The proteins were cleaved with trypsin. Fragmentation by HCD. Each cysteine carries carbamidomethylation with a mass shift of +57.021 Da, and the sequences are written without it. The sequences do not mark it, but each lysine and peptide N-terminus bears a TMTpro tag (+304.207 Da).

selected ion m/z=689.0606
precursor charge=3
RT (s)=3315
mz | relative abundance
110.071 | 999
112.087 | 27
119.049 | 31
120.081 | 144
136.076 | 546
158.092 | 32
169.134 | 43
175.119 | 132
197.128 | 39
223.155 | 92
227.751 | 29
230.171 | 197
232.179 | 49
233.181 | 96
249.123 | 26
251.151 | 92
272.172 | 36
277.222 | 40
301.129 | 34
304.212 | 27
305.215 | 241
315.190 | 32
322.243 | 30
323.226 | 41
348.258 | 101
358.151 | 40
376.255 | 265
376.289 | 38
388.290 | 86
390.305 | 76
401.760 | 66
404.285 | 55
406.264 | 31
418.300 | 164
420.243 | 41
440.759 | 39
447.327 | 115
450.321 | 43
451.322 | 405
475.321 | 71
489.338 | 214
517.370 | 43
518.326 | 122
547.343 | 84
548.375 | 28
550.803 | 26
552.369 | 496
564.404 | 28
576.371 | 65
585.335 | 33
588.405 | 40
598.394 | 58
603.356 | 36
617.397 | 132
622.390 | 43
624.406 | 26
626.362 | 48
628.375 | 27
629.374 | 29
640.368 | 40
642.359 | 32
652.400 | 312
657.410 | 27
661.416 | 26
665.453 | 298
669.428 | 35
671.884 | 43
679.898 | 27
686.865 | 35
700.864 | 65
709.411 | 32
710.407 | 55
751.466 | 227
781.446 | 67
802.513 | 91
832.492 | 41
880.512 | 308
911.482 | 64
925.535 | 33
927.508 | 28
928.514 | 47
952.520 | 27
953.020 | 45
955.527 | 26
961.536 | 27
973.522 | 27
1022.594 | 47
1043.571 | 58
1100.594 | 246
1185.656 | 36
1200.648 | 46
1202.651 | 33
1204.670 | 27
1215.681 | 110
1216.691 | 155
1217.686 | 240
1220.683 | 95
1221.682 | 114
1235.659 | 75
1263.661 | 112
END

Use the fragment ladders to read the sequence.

With m/z 689.0606 and charge 3+, the precursor has a neutral mass of 2064.160 Da.

Starting from water plus a proton (19.018), the y series reads from the C-terminus:
y1 451.322: +432.304 = K(+304.21)
y2 552.369: +101.047 = T
y3 665.453: +113.084 = L/I
y4 802.513: +137.060 = H
y6 1022.594: +220.081 = tentatively G + Y, order unknown
y7 1185.656: +163.062 = Y
Going from the last y ion to the whole peptide (MH+): 879.51 = residues not identified by this step

Start at 1.007 (a proton) and follow the b series from the N-terminus:
b1 376.255: +375.248 = A with the terminal +304.21
b2 489.338: +113.083 = L/I
b3 652.400: +163.062 = Y
b4 751.466: +99.066 = V
b5 880.512: +129.046 = E
b6 1043.571: +163.059 = Y
b7 1100.594: +57.023 = G
b8 1263.661: +163.067 = Y

Spectrum assigned to AIYVEYGYHITK (calc. 2064.154 Da). Note that the steps do not separate L from I.

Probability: 0.99
Peak annotations: y1 = 451.322; y2 = 552.369; y3 = 665.453; y4 = 802.513; y4²⁺ = 401.760; y6 = 1022.594; y7 = 1185.656; b1 = 376.255; b2 = 489.338; b3 = 652.400; b4 = 751.466; b5 = 880.512; b6 = 1043.571; b7 = 1100.594; b8 = 1263.661; b9²⁺ = 700.864; a1 = 348.258; a3 = 624.406; a8 = 1235.659; int HI-CO = 223.155; int HI = 251.151; int YH = 301.129; int GYH = 358.151; H immonium = 110.071; Y immonium = 136.076; cleaved tag = 305.215